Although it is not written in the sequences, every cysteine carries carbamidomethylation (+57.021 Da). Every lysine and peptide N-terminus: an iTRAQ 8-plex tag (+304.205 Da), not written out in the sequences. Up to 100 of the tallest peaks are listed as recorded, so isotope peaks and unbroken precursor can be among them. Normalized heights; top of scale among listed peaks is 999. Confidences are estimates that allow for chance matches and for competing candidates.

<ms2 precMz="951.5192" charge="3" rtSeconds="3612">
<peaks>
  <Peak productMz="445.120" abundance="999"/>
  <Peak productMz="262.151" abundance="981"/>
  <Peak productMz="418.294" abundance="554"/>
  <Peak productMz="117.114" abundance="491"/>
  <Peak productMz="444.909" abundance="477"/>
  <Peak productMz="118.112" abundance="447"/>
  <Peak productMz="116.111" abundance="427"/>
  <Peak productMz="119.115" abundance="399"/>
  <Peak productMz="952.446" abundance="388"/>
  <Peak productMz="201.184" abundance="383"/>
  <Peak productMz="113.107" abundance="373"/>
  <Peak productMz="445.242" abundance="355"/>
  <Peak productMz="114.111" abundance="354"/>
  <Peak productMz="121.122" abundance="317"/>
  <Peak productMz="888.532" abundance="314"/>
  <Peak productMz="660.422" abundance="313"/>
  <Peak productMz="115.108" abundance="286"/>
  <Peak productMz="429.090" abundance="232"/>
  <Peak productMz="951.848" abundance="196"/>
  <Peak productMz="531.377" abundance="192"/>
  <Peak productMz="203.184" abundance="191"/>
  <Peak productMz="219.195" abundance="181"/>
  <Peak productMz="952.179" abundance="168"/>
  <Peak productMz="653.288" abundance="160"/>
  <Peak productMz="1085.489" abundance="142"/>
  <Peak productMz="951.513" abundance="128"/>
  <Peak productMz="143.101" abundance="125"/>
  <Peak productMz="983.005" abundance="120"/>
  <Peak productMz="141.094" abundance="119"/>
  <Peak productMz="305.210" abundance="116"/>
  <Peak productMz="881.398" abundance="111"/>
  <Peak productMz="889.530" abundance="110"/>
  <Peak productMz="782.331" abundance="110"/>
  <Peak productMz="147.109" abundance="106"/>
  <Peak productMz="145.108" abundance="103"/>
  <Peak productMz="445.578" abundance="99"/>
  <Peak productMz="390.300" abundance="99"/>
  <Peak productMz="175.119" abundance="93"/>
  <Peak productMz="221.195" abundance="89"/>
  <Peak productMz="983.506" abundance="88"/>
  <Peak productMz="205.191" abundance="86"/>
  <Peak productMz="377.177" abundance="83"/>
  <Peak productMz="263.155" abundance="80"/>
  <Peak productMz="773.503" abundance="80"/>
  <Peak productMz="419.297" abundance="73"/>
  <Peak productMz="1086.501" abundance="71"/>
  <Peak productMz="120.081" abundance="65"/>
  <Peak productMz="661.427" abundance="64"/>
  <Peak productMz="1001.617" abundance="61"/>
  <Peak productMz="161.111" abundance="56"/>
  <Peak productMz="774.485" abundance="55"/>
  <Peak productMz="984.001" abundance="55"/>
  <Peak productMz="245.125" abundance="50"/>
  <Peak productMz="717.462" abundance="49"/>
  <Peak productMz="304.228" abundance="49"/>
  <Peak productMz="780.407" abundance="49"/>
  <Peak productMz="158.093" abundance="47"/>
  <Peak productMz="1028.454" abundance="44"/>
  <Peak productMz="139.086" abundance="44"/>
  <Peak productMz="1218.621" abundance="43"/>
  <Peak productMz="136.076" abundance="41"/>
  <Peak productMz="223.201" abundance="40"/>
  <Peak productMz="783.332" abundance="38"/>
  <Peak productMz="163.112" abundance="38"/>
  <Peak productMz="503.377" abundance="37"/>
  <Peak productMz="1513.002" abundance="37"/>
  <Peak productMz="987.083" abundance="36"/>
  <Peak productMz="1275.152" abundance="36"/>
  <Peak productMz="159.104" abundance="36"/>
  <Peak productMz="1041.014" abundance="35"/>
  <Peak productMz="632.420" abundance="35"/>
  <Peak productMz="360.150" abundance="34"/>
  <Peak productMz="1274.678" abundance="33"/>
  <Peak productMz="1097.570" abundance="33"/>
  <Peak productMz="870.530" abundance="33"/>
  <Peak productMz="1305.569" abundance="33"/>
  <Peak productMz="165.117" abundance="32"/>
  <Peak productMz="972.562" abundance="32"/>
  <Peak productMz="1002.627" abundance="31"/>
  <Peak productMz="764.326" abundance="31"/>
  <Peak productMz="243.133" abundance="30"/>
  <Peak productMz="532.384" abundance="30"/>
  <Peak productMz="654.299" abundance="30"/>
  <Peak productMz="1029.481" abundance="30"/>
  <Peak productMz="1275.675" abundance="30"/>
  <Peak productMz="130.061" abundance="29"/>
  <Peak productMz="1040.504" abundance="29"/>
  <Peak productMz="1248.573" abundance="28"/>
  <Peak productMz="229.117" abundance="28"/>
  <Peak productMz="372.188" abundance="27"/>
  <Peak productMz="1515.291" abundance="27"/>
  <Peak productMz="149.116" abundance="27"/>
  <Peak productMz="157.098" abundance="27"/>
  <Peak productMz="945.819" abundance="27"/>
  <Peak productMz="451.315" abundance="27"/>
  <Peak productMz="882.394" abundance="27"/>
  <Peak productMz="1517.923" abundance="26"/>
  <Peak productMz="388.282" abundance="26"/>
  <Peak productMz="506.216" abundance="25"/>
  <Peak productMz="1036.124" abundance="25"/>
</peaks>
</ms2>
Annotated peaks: 175.119: y(1) +R | 262.151: y(2) +S | 377.177: y(3) +D | 506.216: y(4) +E | 653.288: y(5) +F | 782.331: y(6) +E | 881.398: y(7) +V | 1028.454: y(8) +F | 1085.489: y(9) +G | 1248.573: y(10) +Y | 1305.569: y(11) +G | 983.005: y(14)²⁺ +LKN | 1040.504: y(15)²⁺ +D | 418.294: b(1) +L | 531.377: b(2) +L | 660.422: b(3) +E | 773.503: b(4) +I | 888.532: b(5) +D | 1001.617: b(6) +L | 717.462: b(7)²⁺ +K | 774.485: b(8)²⁺ +N | 1036.124: b(13)²⁺ | 158.093: y(1)-NH3 | 245.125: y(2)-NH3 | 360.150: y(3)-NH3 | 764.326: y(6)-H2O | 870.530: b(5)-H2O | 390.300: a(1) | 503.377: a(2) | 632.420: a(3) | 945.819: precursor-NH3³⁺ | 951.513: precursor³⁺ | 229.117: int. ID | 243.133: int. LE | 661.427: int. DLK | 136.076: Imm-Y | 305.210: tag ion | 113.107: reporter ion | 114.111: reporter ion | 115.108: reporter ion | 116.111: reporter ion | 117.114: reporter ion | 118.112: reporter ion | 119.115: reporter ion | 121.122: reporter ion | 263.155: y(2) 13C | 419.297: b(1) 13C | 532.384: b(2) 13C | 654.299: y(5) 13C | 783.332: y(6) 13C | 882.394: y(7) 13C | 889.530: b(5) 13C | 951.848: precursor³⁺ 13C | 952.179: precursor³⁺ 13C2 | 983.506: y(14)²⁺ 13C | 984.001: y(14)²⁺ 13C2 | 1002.627: b(6) 13C | 1041.014: y(15)²⁺ 13C | 1086.501: y(9) 13C
Proposed peptide: LLEIDLKNGYGFVEFEDSR
Match confidence: very likely
Monoisotopic mass: 2851.5217 Da; Bond coverage: 18 of 18; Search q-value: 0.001; Protein: Serine/arginine-rich splicing factor 6 (Srsf6, G3V6S8); Precursor neutral mass: 2851.536 Da; Order taken from the database: none

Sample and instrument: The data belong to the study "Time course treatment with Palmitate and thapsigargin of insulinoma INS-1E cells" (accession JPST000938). The sample was taken from Rattus rattus. The sample: material: INS-1E insulinoma cells; strain: INS-1E. Enzyme used for proteolysis: trypsin. Spectra were acquired by HCD fragmentation; the instrument was LTQ Orbitrap Velos.